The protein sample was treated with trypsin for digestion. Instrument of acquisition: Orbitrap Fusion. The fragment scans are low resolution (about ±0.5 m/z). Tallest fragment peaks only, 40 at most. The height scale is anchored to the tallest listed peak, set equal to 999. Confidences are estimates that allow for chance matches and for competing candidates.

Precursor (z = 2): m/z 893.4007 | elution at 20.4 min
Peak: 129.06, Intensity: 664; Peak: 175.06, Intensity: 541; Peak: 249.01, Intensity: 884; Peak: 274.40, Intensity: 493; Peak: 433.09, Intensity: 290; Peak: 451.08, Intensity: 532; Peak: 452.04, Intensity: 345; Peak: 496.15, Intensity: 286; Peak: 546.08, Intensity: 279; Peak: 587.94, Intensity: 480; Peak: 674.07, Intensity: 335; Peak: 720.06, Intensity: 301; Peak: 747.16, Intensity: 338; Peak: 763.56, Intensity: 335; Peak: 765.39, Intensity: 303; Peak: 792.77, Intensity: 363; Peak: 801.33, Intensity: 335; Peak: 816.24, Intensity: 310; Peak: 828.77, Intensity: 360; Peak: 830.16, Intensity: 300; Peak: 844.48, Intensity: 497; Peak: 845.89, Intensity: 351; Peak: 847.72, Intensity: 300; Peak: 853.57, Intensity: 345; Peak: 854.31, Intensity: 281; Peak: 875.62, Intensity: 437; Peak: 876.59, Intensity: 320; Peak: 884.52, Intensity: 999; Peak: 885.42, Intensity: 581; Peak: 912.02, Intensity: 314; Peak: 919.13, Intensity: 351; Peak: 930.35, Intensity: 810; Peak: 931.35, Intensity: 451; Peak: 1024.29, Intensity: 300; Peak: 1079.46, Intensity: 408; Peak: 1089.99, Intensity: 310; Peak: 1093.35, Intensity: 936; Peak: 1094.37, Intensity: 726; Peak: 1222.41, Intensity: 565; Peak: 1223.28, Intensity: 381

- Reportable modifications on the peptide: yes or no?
  Yes, namely oxidation on M1.

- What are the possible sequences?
  #1 M(ox)TDSLEYNDINAEVR	99%

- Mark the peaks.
  884.52 parent-H2O++
1093.35 y9
249.01 b2
930.35 y8
1094.37 y9 iso1
1222.41 y10
175.06 y1
451.08 b4
931.35 y8 iso1
1223.28 y10 iso1
816.24 y7
433.09 b4-H2O
546.08 b5-H2O

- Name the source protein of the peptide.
  FACT complex subunit Ssrp1 (Ssrp, Q05344, Drosophila melanogaster), residues 1 to 15.

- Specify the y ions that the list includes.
  y1, y7, y8, y9 and y10.

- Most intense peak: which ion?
  m/z 884.52 = parent-H2O++; the whole peptide after loss of water.

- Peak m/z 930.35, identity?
  The ion y8 gives the peak at m/z 930.35; it corresponds to the last 8 residues (NDINAEVR), charge 1+.